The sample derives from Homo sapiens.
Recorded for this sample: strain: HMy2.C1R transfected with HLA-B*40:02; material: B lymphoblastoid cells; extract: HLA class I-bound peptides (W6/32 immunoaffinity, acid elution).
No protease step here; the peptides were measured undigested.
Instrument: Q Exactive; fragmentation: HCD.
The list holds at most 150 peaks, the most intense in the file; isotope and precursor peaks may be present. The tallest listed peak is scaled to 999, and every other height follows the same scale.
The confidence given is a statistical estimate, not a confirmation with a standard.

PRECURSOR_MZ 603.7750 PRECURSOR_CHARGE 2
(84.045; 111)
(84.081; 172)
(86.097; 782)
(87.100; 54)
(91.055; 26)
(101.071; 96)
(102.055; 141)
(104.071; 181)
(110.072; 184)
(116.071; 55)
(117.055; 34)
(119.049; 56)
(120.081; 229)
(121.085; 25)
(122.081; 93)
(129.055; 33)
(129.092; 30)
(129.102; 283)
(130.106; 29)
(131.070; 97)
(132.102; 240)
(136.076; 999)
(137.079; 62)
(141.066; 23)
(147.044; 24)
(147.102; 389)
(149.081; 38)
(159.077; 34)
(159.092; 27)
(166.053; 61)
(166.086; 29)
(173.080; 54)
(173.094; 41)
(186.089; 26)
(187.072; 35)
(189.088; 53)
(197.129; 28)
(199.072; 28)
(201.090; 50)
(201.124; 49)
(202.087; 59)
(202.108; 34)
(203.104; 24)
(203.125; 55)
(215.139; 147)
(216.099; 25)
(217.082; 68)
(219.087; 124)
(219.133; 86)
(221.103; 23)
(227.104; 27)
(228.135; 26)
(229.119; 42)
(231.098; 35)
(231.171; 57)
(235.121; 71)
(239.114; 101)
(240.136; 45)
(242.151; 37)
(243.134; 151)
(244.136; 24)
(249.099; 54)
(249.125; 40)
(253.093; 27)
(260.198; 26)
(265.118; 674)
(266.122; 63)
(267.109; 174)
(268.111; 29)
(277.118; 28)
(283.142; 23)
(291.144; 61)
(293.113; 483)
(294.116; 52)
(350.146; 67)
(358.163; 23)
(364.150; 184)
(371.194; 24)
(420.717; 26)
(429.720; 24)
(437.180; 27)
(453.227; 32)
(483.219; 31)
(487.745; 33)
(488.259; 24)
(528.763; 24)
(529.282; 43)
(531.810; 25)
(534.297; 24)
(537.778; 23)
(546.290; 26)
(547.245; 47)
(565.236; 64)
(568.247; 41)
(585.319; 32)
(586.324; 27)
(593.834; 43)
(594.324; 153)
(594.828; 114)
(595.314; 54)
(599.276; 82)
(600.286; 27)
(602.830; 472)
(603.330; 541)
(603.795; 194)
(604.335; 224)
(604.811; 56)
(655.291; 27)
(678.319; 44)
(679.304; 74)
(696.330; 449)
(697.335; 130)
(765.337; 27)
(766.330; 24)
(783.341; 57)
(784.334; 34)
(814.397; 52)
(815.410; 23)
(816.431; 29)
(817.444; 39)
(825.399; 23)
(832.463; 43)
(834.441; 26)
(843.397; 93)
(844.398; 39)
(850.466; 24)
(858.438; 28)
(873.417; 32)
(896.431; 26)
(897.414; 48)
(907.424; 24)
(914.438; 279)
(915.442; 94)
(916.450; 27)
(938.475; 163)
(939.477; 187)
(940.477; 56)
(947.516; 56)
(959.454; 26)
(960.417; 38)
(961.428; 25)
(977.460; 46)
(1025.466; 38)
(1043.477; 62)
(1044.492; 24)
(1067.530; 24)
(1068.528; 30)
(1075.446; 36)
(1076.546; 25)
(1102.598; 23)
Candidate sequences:
1. YEAFPHDSQL - 99%
Elemental formula: C55H75N13O18; Matched intensity: 47%; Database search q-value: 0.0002; Neutral mass: 1205.535 Da; Order not fixed by the main ion series: H6-Q9
Peak labels: 84.045 imm. E-H2O | 86.097 imm. L/I | 87.100 imm. L/I 13C | 101.071 imm. Q | 102.055 imm. E | 110.072 imm. H | 120.081 imm. F | 121.085 imm. F 13C | 132.102 y1 | 136.076 imm. Y | 137.079 imm. Y 13C | 216.099 internal-SQ | 242.151 y2-H2O | 243.134 y2-NH3 | 244.136 y2-NH3 13C | 253.093 internal-HD | 265.118 a2 | 266.122 a2 13C | 293.113 b2 | 294.116 b2 13C | 350.146 internal-PHD | 364.150 b3 | 437.180 internal-PHDS | 453.227 internal-AFPH | 565.236 internal-PHDSQ | 599.276 y5 | 678.319 y6-H2O | 679.304 y6-NH3 | 696.330 y6 | 697.335 y6 13C | 843.397 y7 | 844.398 y7 13C | 896.431 y8-H2O | 897.414 y8-NH3 | 914.438 y8 | 915.442 y8 13C | 916.450 y8 13C2 | 1025.466 y9-H2O | 1043.477 y9 | 1075.446 b9